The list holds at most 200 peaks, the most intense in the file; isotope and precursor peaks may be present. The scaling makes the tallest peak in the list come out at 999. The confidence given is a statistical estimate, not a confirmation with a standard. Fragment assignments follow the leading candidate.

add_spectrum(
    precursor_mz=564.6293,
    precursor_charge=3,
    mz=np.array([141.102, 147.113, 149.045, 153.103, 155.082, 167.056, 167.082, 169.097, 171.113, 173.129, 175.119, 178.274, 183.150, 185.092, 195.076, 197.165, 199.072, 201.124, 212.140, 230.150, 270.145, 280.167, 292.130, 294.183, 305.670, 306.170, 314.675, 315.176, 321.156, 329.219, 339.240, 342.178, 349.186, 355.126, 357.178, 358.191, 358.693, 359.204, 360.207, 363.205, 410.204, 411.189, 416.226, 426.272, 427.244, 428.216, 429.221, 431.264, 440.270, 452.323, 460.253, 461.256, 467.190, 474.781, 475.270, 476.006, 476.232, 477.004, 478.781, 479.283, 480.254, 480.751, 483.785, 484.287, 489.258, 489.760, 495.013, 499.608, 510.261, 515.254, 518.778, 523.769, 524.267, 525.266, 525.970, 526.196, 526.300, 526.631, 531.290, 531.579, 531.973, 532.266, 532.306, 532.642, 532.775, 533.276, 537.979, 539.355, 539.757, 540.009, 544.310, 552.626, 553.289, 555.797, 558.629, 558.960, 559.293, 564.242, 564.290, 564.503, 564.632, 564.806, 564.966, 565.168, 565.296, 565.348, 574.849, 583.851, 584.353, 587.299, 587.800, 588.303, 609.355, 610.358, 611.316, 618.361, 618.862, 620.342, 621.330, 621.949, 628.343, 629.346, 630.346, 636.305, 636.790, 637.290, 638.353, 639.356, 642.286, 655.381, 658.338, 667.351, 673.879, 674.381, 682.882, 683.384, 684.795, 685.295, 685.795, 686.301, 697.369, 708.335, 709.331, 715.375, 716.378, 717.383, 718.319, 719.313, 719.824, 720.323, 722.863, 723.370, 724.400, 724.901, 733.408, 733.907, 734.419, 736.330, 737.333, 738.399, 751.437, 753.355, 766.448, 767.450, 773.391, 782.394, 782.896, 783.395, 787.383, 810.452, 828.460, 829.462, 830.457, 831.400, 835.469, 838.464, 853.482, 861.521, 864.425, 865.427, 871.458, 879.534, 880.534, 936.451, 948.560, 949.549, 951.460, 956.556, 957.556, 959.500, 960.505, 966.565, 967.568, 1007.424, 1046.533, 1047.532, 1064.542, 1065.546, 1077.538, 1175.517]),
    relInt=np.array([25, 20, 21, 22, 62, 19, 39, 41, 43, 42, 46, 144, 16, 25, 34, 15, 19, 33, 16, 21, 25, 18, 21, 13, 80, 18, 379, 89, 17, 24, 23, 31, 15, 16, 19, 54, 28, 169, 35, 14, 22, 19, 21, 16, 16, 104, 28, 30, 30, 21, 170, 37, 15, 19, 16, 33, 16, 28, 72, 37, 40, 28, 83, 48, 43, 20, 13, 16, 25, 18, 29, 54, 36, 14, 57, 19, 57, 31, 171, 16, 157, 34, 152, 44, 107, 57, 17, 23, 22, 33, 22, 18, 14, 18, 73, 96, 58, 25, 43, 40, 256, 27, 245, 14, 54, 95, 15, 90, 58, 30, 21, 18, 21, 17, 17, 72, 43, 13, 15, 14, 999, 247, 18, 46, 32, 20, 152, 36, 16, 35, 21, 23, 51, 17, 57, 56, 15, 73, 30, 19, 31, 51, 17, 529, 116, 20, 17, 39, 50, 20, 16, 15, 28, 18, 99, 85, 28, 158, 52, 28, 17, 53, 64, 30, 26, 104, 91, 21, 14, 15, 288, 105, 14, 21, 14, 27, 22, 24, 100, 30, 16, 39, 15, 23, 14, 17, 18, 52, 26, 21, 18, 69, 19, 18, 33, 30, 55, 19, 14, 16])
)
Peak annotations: 175.119 y1, 460.253 y4, 531.290 y5, 628.343 y6, 314.675 y6(2+), 715.375 y7, 358.191 y7(2+), 828.460 y8, 956.556 y9, 478.781 y9(2+), 583.851 y11(2+), 782.394 y14(2+), 230.150 b2, 526.196 b4, 736.330 b6, 864.425 b7, 489.258 b8(2+), 1064.542 b9, 532.775 b9(2+), 611.316 y6-NH3, 305.670 y6-H2O(2+), 697.369 y7-H2O, 349.186 y7-H2O(2+), 810.452 y8-H2O, 574.849 y11-H2O(2+), 682.882 y13-H3PO4(2+), 722.863 y13-H2O(2+), 733.408 y14-H3PO4(2+), 773.391 y14-H2O(2+), 212.140 b2-H2O, 428.216 b4-H3PO4, 638.353 b6-H3PO4, 718.319 b6-H2O, 766.448 b7-H3PO4, 879.534 b8-H3PO4, 959.500 b8-H2O, 440.270 b8-H3PO4(2+), 480.254 b8-H2O(2+), 966.565 b9-H3PO4, 1046.533 b9-H2O, 483.785 b9-H3PO4(2+), 523.769 b9-H2O(2+), 618.361 b12-H3PO4(2+), 658.338 b12-H2O(2+), 708.335 a6, 531.973 precursor-H3PO4(3+), 558.629 precursor-H2O(3+), 558.960 precursor-NH3(3+), 564.632 precursor(3+), 141.102 PA-CO internal, 167.082 SP-H2O internal, 169.097 PA internal, 173.129 LS-CO internal, 185.092 SP internal, 201.124 LS internal, 270.145 PAT internal, 329.219 KLS internal, 339.240 PIK internal, 357.178 SPAT internal, 426.272 KLSP internal, 452.323 PIKL internal, 539.355 PIKLS internal, 306.170 y6-H2O(2+) iso1, 315.176 y6(2+) iso1, 358.693 y7(2+) iso1, 429.221 b4-H3PO4 iso1, 461.256 y4 iso1, 479.283 y9(2+) iso1, 480.751 b8-H2O(2+) iso1, 484.287 b9-H3PO4(2+) iso1, 489.760 b8(2+) iso1, 524.267 b9-H2O(2+) iso1, 532.306 precursor-H3PO4(3+) iso1, 532.642 precursor-H3PO4(3+) iso2, 533.276 b9(2+) iso1, 559.293 precursor-NH3(3+) iso1, 564.966 precursor(3+) iso1, 565.296 precursor(3+) iso2, 584.353 y11(2+) iso1, 618.862 b12-H3PO4(2+) iso1, 629.346 y6 iso1, 630.346 y6 iso2, 639.356 b6-H3PO4 iso1, 683.384 y13-H3PO4(2+) iso1, 709.331 a6 iso1, 716.378 y7 iso1, 717.383 y7 iso2, 723.370 y13-H2O(2+) iso1, 733.907 y14-H3PO4(2+) iso1, 734.419 y14-H3PO4(2+) iso2, 737.333 b6 iso1, 767.450 b7-H3PO4 iso1, 782.896 y14(2+) iso1, 783.395 y14(2+) iso2, 829.462 y8 iso1, 830.457 y8 iso2, 865.427 b7 iso1, 880.534 b8-H3PO4 iso1, 957.556 y9 iso1, 960.505 b8-H2O iso1, 967.568 b9-H3PO4 iso1, 1047.532 b9-H2O iso1, 1065.546 b9 iso1
First choice: KTES[+79.9663]PIKLSPATPSR
Confidence in the match: 99%
Close rivals: none in contention
Modified residues: phosphorylation on S4; Elemental formula: C70H123N20O26P; Calculated monoisotopic mass: 1690.8655 Da; Intensity explained: 74%; Observed mass: 1690.866 Da

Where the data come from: Organisms in this study: Saccharomyces cerevisiae and Homo sapiens. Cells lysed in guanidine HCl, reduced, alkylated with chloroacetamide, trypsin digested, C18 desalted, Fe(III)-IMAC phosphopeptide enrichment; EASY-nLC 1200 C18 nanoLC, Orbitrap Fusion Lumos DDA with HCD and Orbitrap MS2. The sample: extract: phosphopeptides (Fe(III)-IMAC enrichment). The instrument in this experiment was Orbitrap Fusion Lumos.